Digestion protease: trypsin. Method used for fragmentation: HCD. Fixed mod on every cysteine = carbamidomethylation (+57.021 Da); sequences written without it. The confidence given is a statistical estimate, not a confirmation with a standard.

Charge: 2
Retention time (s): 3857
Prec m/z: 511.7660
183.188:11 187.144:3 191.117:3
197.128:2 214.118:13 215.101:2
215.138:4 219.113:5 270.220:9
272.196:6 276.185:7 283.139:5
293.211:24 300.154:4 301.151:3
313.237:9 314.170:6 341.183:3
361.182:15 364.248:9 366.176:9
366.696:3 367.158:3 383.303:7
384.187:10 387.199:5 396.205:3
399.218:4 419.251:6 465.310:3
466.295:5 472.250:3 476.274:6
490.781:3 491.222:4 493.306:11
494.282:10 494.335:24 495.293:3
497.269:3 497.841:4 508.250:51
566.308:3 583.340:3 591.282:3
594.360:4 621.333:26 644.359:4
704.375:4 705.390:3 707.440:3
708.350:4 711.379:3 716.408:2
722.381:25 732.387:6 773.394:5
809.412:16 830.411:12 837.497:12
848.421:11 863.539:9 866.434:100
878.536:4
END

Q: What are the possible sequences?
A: [Carbamyl]-IGSTIFGER, high, 99%

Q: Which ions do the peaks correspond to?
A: 187.144 TI-CO internal; 197.128 TI-H2O internal; 214.118 b2; 215.138 TI internal; 283.139 b3-H2O; 301.151 b3; 361.182 y3; 384.187 b4-H2O; 396.205 y7-H2O++; 491.222 y4-NH3; 497.269 b5-H2O; 508.250 y4; 621.333 y5; 704.375 y6-H2O; 722.381 y6; 809.412 y7; 866.434 y8

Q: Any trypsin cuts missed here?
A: No.

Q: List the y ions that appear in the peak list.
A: y3, y4, y5, y6, y7 and y8.

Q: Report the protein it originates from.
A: Pyridoxal phosphate homeostasis protein (PLPBP, O94903), residues 242 to 250.